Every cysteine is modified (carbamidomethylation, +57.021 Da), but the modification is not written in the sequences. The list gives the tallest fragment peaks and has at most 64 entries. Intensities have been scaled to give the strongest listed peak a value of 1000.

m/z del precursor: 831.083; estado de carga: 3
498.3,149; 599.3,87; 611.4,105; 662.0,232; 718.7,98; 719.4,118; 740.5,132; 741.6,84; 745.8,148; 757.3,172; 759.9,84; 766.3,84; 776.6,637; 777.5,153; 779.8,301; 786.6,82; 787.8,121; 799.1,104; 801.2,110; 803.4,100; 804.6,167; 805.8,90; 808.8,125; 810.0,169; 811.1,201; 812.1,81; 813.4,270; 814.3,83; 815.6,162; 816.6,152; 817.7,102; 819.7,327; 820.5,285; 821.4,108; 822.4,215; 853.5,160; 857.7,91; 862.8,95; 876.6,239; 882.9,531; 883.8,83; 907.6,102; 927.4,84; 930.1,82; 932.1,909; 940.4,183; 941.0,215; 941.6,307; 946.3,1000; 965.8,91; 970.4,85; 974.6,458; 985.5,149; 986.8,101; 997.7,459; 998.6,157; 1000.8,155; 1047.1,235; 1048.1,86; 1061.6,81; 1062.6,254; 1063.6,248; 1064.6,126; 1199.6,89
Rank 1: [+43.0058]-ELLVIELSDNPGVHEPGEPEFK (probable, 85%)
Modified residues: carbamylation on the N-terminus
Protein: Carboxypeptidase E (CPE, P16870)
Protein positions: 87-108
Organism: Homo sapiens
Fragment matches:
- 803.4: y7
- 932.1: y8
- 662.0: y12²⁺
- 718.7: y13²⁺
- 776.6: y14²⁺
- 819.7: y15²⁺
- 876.6: y16²⁺
- 941.0: y17²⁺
- 997.7: y18²⁺
- 1047.1: y19²⁺
- 498.3: b4
- 611.4: b5
- 740.5: b6
- 853.5: b7
- 940.4: b8

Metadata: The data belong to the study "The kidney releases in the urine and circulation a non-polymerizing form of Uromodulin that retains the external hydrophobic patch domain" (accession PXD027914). Source organism: Homo sapiens. The sample: method: Orbitrap Fusion Lumos, trypsin digest, CID. The peptides result from digestion with trypsin. Fragmentation technique: CID. Fragment masses are of low resolution, good to about 0.5 m/z.